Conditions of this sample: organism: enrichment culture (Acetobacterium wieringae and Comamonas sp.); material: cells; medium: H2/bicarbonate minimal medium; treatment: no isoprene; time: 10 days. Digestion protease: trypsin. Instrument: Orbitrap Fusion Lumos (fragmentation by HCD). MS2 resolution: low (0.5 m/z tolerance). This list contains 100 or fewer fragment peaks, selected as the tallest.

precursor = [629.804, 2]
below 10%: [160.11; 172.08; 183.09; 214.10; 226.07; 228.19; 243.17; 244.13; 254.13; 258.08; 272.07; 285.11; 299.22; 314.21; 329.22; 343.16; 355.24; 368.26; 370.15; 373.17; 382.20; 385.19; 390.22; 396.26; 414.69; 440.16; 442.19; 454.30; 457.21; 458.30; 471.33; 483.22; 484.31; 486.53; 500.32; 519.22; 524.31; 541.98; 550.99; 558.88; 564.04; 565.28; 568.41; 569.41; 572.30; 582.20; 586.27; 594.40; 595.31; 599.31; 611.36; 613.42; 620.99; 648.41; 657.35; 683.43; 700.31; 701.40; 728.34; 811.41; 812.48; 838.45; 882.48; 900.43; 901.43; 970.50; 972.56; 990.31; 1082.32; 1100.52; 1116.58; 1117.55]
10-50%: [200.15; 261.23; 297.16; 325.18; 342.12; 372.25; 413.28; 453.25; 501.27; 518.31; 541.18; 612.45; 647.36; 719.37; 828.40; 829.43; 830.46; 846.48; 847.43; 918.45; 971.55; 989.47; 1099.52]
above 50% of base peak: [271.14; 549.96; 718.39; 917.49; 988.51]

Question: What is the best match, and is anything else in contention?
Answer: AAQAAQAEQENK 99%

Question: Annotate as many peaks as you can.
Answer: 261.23 is y2, 390.22 is y3, 518.31 is y4, 647.36 is y5, 718.39 is y6, 846.48 is y7, 917.49 is y8, 988.51 is y9, 1116.58 is y10, 271.14 is b3, 342.12 is b4, 413.28 is b5, 541.18 is b6, 612.45 is b7, 372.25 is y3-H2O, 500.32 is y4-H2O, 501.27 is y4-NH3, 700.31 is y6-H2O, 701.40 is y6-NH3, 828.40 is y7-H2O, 829.43 is y7-NH3, 900.43 is y8-NH3, 971.55 is y9-NH3, 1099.52 is y10-NH3, 549.96 is y10-H2O^2, 254.13 is b3-NH3, 325.18 is b4-NH3, 396.26 is b5-NH3, 524.31 is b6-NH3, 314.21 is a4, 385.19 is a5, 620.99 is precursor-H2O^2, 519.22 is y4 13C, 541.98 is b6 13C, 613.42 is b7 13C, 648.41 is y5 13C, 719.37 is y6 13C, 830.46 is y7-NH3 13C, 847.43 is y7 13C, 901.43 is y8-NH3 13C, 918.45 is y8 13C, 972.56 is y9-NH3 13C, 989.47 is y9 13C, 1100.52 is y10-NH3 13C, 1117.55 is y10 13C